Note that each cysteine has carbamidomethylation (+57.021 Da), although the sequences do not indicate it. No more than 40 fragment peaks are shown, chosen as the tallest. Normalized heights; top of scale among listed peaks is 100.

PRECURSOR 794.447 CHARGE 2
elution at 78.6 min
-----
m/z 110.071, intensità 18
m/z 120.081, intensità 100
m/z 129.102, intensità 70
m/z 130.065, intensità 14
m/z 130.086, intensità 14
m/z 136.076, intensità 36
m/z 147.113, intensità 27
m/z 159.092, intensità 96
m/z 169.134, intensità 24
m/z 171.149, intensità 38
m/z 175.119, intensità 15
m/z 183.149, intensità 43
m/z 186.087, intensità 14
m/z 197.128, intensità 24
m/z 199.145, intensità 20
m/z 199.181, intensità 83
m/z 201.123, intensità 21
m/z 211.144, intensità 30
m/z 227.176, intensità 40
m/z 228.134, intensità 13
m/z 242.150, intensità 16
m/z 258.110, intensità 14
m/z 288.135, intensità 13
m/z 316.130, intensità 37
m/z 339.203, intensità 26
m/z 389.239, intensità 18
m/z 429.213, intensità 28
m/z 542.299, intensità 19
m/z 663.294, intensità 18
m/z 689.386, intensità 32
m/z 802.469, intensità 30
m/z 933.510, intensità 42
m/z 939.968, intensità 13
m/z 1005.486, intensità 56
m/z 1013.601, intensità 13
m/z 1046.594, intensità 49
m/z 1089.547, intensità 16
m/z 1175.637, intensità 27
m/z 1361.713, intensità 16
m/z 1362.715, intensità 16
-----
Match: ILWELMINSVIEK
P(correct): 99%
Next best: n/a
Modifications: none; Formula: C74H122N16O20S; Intensity explained: 49%; Bonds covered: 8 of 12; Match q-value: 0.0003; Neutral mass: 1586.879 Da
Fragment matches:
y1: 147.113
y3: 389.239
y6: 689.386
y7: 802.469
y8: 933.510
y9: 1046.594
y10: 1175.637
y11: 1361.713
b2: 227.176
b4: 542.299
y1-H2O: 129.102
y1-NH3: 130.086
a2: 199.181
internal-LWE: 429.213
W immonium: 159.092
y11 isotope: 1362.715

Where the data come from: Proteolysis was carried out with trypsin. MS instrument: Orbitrap Exploris 480 | fragmentation: HCD.